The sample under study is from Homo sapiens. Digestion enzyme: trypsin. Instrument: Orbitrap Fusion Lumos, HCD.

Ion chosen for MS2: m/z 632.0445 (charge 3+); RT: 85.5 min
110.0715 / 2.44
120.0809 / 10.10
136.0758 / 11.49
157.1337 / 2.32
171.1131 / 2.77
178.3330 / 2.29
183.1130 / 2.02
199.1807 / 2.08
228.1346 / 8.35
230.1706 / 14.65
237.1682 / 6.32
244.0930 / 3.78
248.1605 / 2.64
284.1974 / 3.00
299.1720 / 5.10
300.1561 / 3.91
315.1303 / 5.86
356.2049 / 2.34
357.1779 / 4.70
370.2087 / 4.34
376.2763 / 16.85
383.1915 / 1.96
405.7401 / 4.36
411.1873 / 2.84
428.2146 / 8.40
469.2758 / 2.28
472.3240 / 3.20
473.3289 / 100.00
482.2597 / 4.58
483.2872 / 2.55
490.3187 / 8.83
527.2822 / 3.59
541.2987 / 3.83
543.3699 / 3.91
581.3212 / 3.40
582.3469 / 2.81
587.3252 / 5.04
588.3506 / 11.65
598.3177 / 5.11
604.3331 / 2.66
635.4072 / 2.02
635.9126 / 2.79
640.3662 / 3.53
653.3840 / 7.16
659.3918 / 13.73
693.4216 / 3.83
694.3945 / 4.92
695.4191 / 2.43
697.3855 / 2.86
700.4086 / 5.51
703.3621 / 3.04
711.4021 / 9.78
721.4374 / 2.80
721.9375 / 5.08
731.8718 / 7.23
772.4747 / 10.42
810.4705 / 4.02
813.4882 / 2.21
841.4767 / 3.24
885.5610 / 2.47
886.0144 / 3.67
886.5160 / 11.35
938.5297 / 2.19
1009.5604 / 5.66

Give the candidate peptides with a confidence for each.
INEAIVAVQAIIADPK(tmt) (almost certain, 99%)

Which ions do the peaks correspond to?
473.3289 y2, 376.2763 y1, 230.1706 intact tag, 659.3918 y4, 588.3506 y3, 772.4747 y5, 711.4021 b7, 428.2146 b4, 228.1346 b2, 237.1682 y2++, 315.1303 internal NEA, 1009.5604 b10, 299.1720 internal AVQ, 357.1779 b3, 370.2087 internal AVQA, 810.4705 b8, 300.1561 internal IAD, 541.2987 b5, 244.0930 internal NE, 640.3662 b6, 284.1974 internal AIV, 411.1873 b4-NH3, 171.1131 internal VA, 885.5610 y6, 938.5297 b9

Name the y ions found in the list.
y1, y2, y3, y4, y5 and y6.

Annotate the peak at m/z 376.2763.
Assignment for m/z 376.2763: y1, i.e. the last residue (K), charge 1+.

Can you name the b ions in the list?
b2, b3, b4, b5, b6, b7, b8, b9 and b10.

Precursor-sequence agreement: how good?
The m/z should be 632.0452 in theory, so the error is -1.1 ppm.